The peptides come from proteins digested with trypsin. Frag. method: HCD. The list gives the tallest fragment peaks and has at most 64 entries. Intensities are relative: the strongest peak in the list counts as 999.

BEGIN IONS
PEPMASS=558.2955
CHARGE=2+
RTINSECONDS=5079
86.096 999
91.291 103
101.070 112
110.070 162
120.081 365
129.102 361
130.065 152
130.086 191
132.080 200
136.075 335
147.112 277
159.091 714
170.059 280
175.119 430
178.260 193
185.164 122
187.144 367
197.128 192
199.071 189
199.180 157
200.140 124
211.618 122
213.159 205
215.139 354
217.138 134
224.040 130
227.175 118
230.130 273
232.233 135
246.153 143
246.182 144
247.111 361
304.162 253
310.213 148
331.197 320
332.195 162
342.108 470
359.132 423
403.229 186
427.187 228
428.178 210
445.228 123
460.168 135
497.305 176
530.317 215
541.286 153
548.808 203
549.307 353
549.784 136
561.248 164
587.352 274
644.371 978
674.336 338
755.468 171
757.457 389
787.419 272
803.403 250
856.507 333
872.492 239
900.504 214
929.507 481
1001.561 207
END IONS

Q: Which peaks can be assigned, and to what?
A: imm L/I = 86.096 | y1-H2O = 129.102 | y1-NH3 = 130.086 | y1 = 147.112 | imm W = 159.091 | y2-H2O = 200.140 | y3 = 332.195 | b3 = 359.132 | y4 = 403.229 | p-NH3²⁺ = 549.784 | y6 = 587.352 | y7 = 644.371 | y8 = 757.457 | y9 = 872.492 | y10 = 929.507

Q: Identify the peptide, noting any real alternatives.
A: WGDIGALANAK (near certain)

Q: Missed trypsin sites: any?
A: None were missed.

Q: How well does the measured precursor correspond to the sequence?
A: The theoretical m/z is 558.2958, which gives an error of -0.6 ppm.